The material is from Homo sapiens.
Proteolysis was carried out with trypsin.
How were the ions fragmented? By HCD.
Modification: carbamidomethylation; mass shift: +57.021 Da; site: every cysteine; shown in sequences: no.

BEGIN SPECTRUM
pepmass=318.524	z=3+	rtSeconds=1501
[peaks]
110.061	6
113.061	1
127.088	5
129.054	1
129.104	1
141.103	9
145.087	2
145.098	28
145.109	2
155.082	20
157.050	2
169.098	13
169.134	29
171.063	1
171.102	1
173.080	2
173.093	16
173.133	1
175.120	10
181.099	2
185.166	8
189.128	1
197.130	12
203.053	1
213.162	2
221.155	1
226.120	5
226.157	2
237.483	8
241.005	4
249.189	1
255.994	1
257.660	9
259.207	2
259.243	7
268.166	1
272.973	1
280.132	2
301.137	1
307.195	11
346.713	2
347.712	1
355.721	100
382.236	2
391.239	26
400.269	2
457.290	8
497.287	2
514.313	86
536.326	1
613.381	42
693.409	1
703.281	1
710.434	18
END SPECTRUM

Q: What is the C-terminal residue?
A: Arginine, symbol R.

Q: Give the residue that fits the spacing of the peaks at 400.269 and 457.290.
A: The match is glycine (G): gap 57.021, residue mass 57.021.

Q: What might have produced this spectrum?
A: ATAPVGGPKR (firm)

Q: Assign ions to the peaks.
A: [(175.120, "y1"), (400.269, "y3"), (457.290, "y4"), (514.313, "y5"), (257.660, "y5²⁺"), (613.381, "y6"), (307.195, "y6²⁺"), (710.434, "y7"), (355.721, "y7²⁺"), (237.483, "y7³⁺"), (391.239, "y8²⁺"), (173.093, "b2"), (497.287, "y5-NH3"), (693.409, "y7-NH3"), (155.082, "b2-H2O"), (226.120, "b3-H2O"), (145.098, "a2"), (141.103, "int. AP-CO"), (169.098, "int. AP"), (169.134, "int. PV-CO"), (197.130, "int. PV"), (226.157, "int. PK"), (268.166, "int. APV")]